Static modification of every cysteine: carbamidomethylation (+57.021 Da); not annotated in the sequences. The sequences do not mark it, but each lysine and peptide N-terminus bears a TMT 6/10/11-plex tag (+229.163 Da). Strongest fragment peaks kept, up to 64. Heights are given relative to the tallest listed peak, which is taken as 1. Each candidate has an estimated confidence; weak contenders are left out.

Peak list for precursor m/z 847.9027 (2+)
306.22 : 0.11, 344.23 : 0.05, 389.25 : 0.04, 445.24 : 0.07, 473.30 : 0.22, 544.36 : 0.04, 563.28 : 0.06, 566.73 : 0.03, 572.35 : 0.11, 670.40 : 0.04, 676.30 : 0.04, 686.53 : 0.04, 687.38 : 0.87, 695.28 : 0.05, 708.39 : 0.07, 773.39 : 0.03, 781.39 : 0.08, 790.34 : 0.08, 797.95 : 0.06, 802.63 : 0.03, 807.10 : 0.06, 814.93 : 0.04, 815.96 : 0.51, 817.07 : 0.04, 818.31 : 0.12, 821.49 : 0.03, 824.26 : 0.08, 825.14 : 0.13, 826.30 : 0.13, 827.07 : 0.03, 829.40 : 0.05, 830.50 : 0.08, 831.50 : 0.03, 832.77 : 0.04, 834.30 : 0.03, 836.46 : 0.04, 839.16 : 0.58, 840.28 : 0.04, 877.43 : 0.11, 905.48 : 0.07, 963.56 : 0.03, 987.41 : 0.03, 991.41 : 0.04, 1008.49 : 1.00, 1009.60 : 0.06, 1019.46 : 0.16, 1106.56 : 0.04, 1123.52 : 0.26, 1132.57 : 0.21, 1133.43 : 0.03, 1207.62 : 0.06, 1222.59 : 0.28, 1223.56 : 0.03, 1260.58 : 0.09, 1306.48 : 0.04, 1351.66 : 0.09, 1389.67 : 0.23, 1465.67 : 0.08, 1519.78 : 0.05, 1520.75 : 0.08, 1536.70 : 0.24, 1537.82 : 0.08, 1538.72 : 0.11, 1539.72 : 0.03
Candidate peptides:
#1 NEVDMSNIQEMR, secure
Modifications: only the fixed ones | Explained intensity: 65% | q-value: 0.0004 | Protein match: Dihydrolipoyllysine-residue succinyltransferase component of 2-oxoglutarate dehydrogenase complex, mitochondrial (Dlst, Q01205) | Position in protein: 253-264 | Termini: one end was not made by the enzyme | Order not shown by the fragments: none
Assigned peaks: [(306.22, "y2"), (344.23, "b1"), (445.24, "a2"), (473.30, "b2"), (544.36, "a3"), (563.28, "y4"), (572.35, "b3"), (670.40, "b4-NH3"), (687.38, "b4"), (773.39, "y6-NH3"), (818.31, "b5"), (839.16, "precursor-H2O(2+)"), (877.43, "y7"), (905.48, "b6"), (1008.49, "y8"), (1009.60, "y8 iso1"), (1019.46, "b7"), (1106.56, "y9-NH3"), (1123.52, "y9"), (1132.57, "b8"), (1133.43, "b8 iso1"), (1222.59, "y10"), (1223.56, "y10 iso1"), (1260.58, "b9"), (1351.66, "y11"), (1389.67, "b10"), (1520.75, "b11")]

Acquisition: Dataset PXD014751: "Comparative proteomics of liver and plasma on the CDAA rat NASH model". The biological source of the sample is Rattus norvegicus. The peptides come from proteins digested with trypsin. Fragmentation was carried out by CID, with Orbitrap Fusion Lumos as the instrument. MS2 resolution: low (0.5 m/z tolerance).